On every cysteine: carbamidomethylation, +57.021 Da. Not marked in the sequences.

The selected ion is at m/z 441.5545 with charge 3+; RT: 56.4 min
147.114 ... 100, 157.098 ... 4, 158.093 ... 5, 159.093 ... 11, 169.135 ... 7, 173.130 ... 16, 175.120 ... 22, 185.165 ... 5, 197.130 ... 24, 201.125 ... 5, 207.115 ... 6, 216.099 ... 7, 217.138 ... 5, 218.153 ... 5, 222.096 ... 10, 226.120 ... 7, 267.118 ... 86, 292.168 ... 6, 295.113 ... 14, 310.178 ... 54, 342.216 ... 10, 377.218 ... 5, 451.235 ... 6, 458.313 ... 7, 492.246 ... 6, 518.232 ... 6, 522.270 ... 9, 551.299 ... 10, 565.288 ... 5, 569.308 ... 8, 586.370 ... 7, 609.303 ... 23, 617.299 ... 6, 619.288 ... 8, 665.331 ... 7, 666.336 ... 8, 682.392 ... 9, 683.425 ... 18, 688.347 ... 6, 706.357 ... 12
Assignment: KMEEVPSAFER
Certainty: 0.99
Modifications: none
Precursor error: +6.1 ppm
Explained intensity: 18%
Precursor neutral mass: 1321.642 Da
Residues whose order the peaks leave open: K1-E4, F9-E10
Peak labels: 158.093 y1-NH3, 175.120 y1, 226.120 y3 2+, 451.235 y3, 518.232 b4, 522.270 y4, 609.303 y5, 617.299 b5, 688.347 y6-H2O, 706.357 y6

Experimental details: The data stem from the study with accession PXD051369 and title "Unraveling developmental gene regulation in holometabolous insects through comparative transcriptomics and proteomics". Sample from Bombyx mori. Sample conditions: material: whole animal; time: egg, freshly laid (white); stage: egg. The protease used was trypsin. Fragmentation by HCD; spectra measured on Orbitrap Exploris 480.